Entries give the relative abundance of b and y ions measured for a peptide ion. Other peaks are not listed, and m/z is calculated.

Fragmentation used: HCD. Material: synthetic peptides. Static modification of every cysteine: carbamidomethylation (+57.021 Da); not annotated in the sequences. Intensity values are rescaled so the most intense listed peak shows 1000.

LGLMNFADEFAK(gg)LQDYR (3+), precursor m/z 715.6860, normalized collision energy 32
171.113 <200> = b2+
175.119 <120> = y1+
284.197 <390> = b3+
338.182 <1000> = y2+
415.237 <20> = b4+
453.209 <310> = y3+
468.749 <100> = y6++
504.267 <70> = y7++
529.280 <40> = b5+
577.801 <70> = y8++
581.268 <570> = y4+
642.323 <20> = y9++
676.349 <40> = b6+
694.352 <770> = y5+
699.836 <40> = y10++
726.353 <20> = b12++
735.355 <90> = y11++
747.386 <10> = b7+
808.889 <120> = y12++
862.413 <30> = b8+
865.910 <90> = y13++
931.431 <80> = y14++
936.490 <350> = y6+
987.973 <10> = y15++
991.455 <40> = b9+
1007.527 <340> = y7+
1016.483 <40> = y16++
1138.524 <10> = b10+
1154.595 <180> = y8+
1209.561 <20> = b11+
1283.638 <100> = y9+
1398.665 <170> = y10+
1451.699 <20> = b12+
1469.702 <130> = y11+
1616.770 <30> = y12+

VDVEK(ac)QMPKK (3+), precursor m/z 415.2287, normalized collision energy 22
147.113 <60> = y1+
215.103 <150> = b2+
314.171 <10> = b3+
372.261 <80> = y3+
401.236 <50> = y6++
465.758 <150> = y7++
503.301 <40> = y4+
515.292 <660> = y8++
572.805 <1000> = y9++
631.360 <30> = y5+
741.378 <10> = b6+
801.465 <50> = y6+
930.508 <50> = y7+

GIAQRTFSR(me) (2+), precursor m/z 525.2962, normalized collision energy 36
171.113 <840> = b2+
189.135 <1000> = y1+
242.150 <240> = b3+
276.167 <130> = y2+
340.696 <50> = y5++
404.725 <50> = y6++
440.243 <260> = y7++
524.283 <730> = y4+
526.310 <200> = b5+
627.357 <70> = b6+
861.458 <350> = b8+
879.480 <470> = y7+

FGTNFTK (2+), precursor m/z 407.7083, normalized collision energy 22
147.113 <80> = y1+
205.097 <210> = b2+
248.160 <60> = y2+
305.663 <20> = y5++
306.145 <30> = b3+
395.229 <50> = y3+
420.188 <20> = b4+
509.272 <100> = y4+
610.320 <460> = y5+
667.341 <1000> = y6+

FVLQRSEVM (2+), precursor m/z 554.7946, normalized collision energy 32
150.058 <190> = y1+
247.144 <250> = b2+
249.127 <70> = y2+
430.735 <30> = b7++
621.302 <80> = y5+
644.388 <20> = b5+
749.361 <230> = y6+
860.462 <380> = b7+
862.445 <1000> = y7+
959.531 <90> = b8+
961.514 <110> = y8+

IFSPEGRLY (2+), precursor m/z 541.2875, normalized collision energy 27
182.081 <30> = y1+
261.160 <390> = b2+
348.192 <160> = b3+
367.695 <440> = y6++
411.211 <300> = y7++
484.745 <10> = y8++
508.288 <110> = y4+
637.330 <100> = y5+
734.383 <670> = y6+
821.415 <1000> = y7+
968.484 <170> = y8+

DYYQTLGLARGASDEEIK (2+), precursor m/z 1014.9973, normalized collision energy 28
147.113 <667> = y1+
260.197 <1000> = y2+
518.282 <667> = y4+
957.484 <667> = y17++
1245.643 <333> = y12+

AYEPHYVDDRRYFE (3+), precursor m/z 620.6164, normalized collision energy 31
235.108 <230> = b2+
364.150 <30> = b3+
385.701 <80> = y5++
443.214 <390> = y6++
550.262 <30> = y8++
631.794 <150> = y9++
700.323 <160> = y10++
701.829 <20> = b11++
748.849 <1000> = y11++
770.394 <60> = y5+
813.371 <210> = y12++
885.421 <30> = y6+
894.902 <70> = y13++
975.421 <20> = b8+
1246.549 <10> = b10+

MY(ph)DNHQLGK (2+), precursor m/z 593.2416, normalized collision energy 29
147.113 <290> = y1+
204.134 <1000> = y2+
317.218 <490> = y3+
348.693 <40> = y6++
375.077 <500> = b2+
406.206 <70> = y7++
435.136 <320> = b6++
445.277 <260> = y4+
490.104 <350> = b3+
491.678 <50> = b7++
520.189 <80> = b8++
527.721 <780> = y8++
582.336 <290> = y5+
604.147 <110> = b4+
696.379 <320> = y6+
741.206 <380> = b5+
811.406 <740> = y7+
869.265 <620> = b6+
982.349 <680> = b7+
1039.370 <320> = b8+
1054.435 <510> = y8+

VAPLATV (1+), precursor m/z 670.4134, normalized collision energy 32
171.113 <60> = b2+
219.134 <60> = y2+
268.166 <260> = b3+
290.171 <100> = y3+
381.250 <210> = b4+
403.255 <30> = y4+
452.287 <200> = b5+
500.308 <1000> = y5+
553.334 <100> = b6+
571.345 <50> = y6+

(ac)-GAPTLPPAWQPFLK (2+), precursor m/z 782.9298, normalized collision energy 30
147.113 <60> = y1+
171.076 <10> = b2+
260.197 <20> = y2+
268.129 <30> = b3+
369.177 <180> = b4+
482.261 <10> = b5+
493.777 <40> = y8++
504.318 <120> = y4+
542.303 <350> = y9++
632.377 <30> = y5+
697.895 <30> = y12++
818.456 <30> = y6+
889.493 <30> = y7+
986.546 <100> = y8+
1083.599 <1000> = y9+
1196.683 <30> = y10+

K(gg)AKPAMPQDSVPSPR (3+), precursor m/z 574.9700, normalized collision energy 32
175.119 <30> = y1+
228.632 <80> = y4++
272.172 <40> = y2+
305.687 <20> = b5++
314.182 <10> = b2+
359.204 <40> = y3+
371.207 <30> = b6++
419.734 <50> = b7++
442.277 <130> = b3+
456.257 <1000> = y4+
491.751 <320> = y9++
541.277 <20> = b9++
555.325 <120> = y5+
584.793 <50> = b10++
610.367 <140> = b5+
634.327 <20> = b11++
641.316 <20> = y12++
642.357 <320> = y6+
741.408 <750> = b6+
757.384 <490> = y7+
885.442 <170> = y8+
982.495 <290> = y9+
1081.546 <20> = b9+
1168.578 <20> = b10+
1267.646 <10> = b11+

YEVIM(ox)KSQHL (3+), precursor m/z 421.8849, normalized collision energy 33
132.102 <254> = y1+
269.161 <1000> = y2+
293.113 <716> = b2+
306.677 <60> = y5++
380.195 <776> = y6++
392.182 <164> = b3+
397.219 <104> = y3+
436.737 <478> = y7++
484.251 <702> = y4+
486.271 <164> = y8++
550.792 <45> = y9++
612.346 <866> = y5+
759.382 <746> = y6+
872.466 <254> = y7+